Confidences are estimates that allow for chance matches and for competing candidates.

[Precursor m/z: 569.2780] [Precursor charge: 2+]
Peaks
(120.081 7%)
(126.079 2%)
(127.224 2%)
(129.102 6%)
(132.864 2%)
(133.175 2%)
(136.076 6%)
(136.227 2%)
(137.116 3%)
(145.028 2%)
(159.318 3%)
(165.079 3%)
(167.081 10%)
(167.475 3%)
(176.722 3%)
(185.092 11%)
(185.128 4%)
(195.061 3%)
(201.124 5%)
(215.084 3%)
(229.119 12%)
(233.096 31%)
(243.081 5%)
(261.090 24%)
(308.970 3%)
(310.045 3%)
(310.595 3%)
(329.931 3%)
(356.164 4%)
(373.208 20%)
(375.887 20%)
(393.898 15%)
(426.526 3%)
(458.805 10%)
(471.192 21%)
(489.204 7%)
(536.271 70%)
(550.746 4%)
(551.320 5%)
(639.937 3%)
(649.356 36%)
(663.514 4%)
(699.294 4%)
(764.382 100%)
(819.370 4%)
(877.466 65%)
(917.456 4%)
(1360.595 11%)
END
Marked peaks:
y1 185.13
y3 373.21
y4 536.27
y5 649.36
y6 764.38
y7 877.47
b2 261.09
b4 489.20
b2-H2O 243.08
b3-H2O 356.16
b4-H2O 471.19
a2 233.10
internal-ID-CO 201.12
internal-ID 229.12
imm(Y) 136.08
First choice: EMIDIYSTR[Label:13C(6)15N(4)], almost certain, 99%
Calculated mass: 1136.5411 Da
Error: +0.3 ppm
Bond coverage: 6 of 8
Species: Homo sapiens
Precursor neutral mass: 1136.541 Da

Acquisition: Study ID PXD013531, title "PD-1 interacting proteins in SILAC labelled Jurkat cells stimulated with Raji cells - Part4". The biological source of the sample is Homo sapiens. Recorded for this sample: strain: Jurkat T cells with heavy-labelled Raji B cells; material: PD-1-OST affinity-purified complexes from cell lysate; extract: Strep-Tactin affinity purification. The protease here was trypsin. MS instrument: Orbitrap Fusion Lumos. The peak lists were processed by MaxQuant, which moves fragments of known charge to their 1+ m/z.